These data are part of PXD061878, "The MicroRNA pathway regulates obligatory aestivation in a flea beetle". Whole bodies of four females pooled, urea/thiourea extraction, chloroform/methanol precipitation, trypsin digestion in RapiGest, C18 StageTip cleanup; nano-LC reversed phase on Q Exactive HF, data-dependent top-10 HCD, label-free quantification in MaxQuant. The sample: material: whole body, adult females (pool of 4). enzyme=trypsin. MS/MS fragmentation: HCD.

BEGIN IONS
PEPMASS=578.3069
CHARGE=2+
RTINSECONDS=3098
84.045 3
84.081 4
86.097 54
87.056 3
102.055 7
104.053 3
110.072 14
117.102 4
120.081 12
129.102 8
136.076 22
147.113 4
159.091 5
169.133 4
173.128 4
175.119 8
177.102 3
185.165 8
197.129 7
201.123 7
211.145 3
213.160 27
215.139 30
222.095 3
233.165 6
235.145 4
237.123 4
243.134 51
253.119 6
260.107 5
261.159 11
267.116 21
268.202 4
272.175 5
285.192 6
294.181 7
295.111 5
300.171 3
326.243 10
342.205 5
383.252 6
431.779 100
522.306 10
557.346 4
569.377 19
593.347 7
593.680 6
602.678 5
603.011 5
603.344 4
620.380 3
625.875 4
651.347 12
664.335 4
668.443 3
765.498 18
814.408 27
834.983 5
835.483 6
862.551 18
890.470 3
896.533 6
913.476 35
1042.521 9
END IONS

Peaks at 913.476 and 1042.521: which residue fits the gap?
A residue mass of 129.043, that of glutamate (E), matches the observed gap of 129.045.

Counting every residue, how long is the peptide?
A total of 9 residues.

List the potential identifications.
#1 IEVYESIFR (prob. 0.99)

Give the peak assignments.
86.097: imm(L/I) | 243.134: b2 | 913.476: y7 | 215.139: a2 | 814.408: y6 | 136.076: imm(Y) | 651.347: y5 | 120.081: imm(F) | 522.306: y4 | 1042.521: y8 | 175.119: y1 | 102.055: imm(E) | 342.205: b3 | 84.045: imm(E-18)